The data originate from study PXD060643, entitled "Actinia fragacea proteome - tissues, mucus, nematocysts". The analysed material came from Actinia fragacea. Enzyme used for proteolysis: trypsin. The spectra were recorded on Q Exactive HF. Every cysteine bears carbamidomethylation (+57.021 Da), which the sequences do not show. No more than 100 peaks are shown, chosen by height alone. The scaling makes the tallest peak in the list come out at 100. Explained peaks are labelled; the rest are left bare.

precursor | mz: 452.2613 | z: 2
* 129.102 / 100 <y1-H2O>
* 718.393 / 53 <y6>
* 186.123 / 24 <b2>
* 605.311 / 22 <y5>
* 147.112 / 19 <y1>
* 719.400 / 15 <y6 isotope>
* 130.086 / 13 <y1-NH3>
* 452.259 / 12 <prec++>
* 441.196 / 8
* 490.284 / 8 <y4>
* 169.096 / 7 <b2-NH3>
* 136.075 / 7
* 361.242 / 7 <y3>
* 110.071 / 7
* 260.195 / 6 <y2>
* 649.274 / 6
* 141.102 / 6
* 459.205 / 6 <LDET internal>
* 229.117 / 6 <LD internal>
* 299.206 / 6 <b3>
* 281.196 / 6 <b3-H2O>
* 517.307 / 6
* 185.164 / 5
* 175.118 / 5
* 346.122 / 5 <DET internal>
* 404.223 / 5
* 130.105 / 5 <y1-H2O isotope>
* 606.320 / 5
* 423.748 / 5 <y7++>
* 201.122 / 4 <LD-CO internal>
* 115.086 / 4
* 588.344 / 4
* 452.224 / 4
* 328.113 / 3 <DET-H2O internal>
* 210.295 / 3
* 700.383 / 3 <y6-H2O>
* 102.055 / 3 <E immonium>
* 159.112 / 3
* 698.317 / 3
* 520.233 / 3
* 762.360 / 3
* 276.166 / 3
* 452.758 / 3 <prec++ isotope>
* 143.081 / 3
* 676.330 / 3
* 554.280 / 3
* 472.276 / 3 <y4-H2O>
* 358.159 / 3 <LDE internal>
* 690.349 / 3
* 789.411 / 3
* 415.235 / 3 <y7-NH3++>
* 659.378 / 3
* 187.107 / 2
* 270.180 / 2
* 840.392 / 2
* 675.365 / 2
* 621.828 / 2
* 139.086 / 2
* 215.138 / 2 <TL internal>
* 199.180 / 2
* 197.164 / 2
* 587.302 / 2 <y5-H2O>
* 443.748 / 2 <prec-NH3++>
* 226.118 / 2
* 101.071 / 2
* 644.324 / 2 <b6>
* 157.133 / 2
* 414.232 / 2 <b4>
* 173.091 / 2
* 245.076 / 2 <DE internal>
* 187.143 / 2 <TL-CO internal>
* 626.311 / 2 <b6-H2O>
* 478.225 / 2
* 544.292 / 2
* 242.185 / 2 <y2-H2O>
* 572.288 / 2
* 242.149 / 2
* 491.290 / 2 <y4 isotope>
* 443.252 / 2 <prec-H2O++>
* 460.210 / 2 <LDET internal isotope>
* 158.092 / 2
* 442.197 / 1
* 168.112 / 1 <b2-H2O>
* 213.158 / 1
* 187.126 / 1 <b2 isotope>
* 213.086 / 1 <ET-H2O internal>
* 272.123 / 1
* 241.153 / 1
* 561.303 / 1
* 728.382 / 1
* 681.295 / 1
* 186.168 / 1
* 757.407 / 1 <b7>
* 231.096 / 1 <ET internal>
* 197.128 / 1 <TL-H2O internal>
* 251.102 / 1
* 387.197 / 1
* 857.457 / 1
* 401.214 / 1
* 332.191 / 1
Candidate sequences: {"GKLDETLK": "99%"}
Mods: none
Formula: C39H70N10O14
Monoisotopic mass: 902.5073 Da
Precursor error: +0.8 ppm
Matched intensity: 71%
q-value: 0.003
From protein: Spectrin beta chain (LOC116290061, A0A6P8HCV3)
Order taken from the database: none
Another precursor seems to contribute: NNRPSEAALQTR, charge 3, m/z 452.90; its peaks: 175.118 y1, 276.166 y2, 404.223 y3, 517.307 y4, 588.344 y5, 659.378 y6, 698.317 b6, 840.392 b8